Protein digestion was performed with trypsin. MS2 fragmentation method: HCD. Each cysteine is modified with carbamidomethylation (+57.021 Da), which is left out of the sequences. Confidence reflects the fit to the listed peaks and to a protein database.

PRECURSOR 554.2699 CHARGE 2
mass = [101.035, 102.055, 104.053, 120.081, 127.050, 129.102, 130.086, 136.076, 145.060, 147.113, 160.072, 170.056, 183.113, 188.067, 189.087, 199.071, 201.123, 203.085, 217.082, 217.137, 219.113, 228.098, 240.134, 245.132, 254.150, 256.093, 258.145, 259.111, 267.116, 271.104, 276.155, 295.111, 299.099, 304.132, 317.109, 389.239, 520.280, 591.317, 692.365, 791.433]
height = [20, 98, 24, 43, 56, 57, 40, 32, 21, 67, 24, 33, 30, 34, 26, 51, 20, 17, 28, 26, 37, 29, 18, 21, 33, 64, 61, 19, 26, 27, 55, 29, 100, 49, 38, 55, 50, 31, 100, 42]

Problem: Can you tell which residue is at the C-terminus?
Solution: It is lysine (K).

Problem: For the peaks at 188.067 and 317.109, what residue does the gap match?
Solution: Measured gap 129.042 versus residue mass 129.043: a match to glutamate (E).

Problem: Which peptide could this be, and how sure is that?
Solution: (+43.01)-GSEVTAMLEK (99%)

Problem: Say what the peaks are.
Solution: y1 +K (147.113), y2 +E (276.155), y3 +L (389.239), y4 +M (520.280), y5 +A (591.317), y6 +T (692.365), y7 +V (791.433), b1 +(+43.01)-G (101.035), b2 +S (188.067), b3 +E (317.109), y1-H2O (129.102), y1-NH3 (130.086), y2-H2O (258.145), b2-H2O (170.056), b3-H2O (299.099), a2 (160.072), int. VT-H2O (183.113), int. SE-CO (189.087), int. SE-H2O (199.071), int. VT (201.123), int. AM (203.085), int. SE (217.082), int. ML-CO (217.137), int. ML (245.132), int. TAM (304.132), imm. E (102.055), imm. M (104.053)

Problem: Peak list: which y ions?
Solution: y1, y2, y3, y4, y5, y6 and y7.